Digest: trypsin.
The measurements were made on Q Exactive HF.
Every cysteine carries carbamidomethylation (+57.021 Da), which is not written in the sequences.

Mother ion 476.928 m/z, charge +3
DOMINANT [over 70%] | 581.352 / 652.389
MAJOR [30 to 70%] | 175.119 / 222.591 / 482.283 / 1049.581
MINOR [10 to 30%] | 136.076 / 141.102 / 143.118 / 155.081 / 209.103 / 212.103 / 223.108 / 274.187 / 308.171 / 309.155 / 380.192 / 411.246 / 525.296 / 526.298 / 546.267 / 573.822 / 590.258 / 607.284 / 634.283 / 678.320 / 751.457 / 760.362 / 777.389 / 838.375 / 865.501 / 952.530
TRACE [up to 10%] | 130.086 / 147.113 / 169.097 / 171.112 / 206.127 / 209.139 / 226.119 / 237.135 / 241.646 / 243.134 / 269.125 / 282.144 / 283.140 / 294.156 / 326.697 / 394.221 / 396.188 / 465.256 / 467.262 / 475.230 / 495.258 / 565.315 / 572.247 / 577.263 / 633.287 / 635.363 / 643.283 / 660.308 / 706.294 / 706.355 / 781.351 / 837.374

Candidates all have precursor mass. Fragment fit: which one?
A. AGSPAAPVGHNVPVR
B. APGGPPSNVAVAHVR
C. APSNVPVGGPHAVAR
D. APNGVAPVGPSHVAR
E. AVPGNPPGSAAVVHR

B. In terms of matched b and y ions, the counts are 2 for A, 21 for B, 2 for C, 6 for D and 8 for E.

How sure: 0.95
Peaks accounted for: 141.10 -> a2; 143.12 -> int. VA-CO; 155.08 -> int. PG; 169.10 -> b2; 171.11 -> int. VA; 175.12 -> y1; 206.13 -> y3++; 209.10 -> int. AH; 209.14 -> int. HV-CO; 212.10 -> int. PGG; 226.12 -> b3; 237.14 -> int. HV; 241.65 -> y4++; 274.19 -> y2; 282.14 -> int. PPS; 283.14 -> b4; 308.17 -> int. VAH; 309.16 -> int. PGGP; 326.70 -> y6++; 380.19 -> b5; 394.22 -> y3-NH3; 396.19 -> int. PPSN; 411.25 -> y3; 465.26 -> y4-NH3; 482.28 -> y4; 495.26 -> int. PPSNV; 525.30 -> y10++; 546.27 -> b7-H2O; 573.82 -> y11++; 581.35 -> y5; 635.36 -> y6-NH3; 652.39 -> y6; 660.31 -> b8-H2O; 678.32 -> b8; 751.46 -> y7; 760.36 -> b9-NH3; 777.39 -> b9; 865.50 -> y8; 952.53 -> y9; 1049.58 -> y10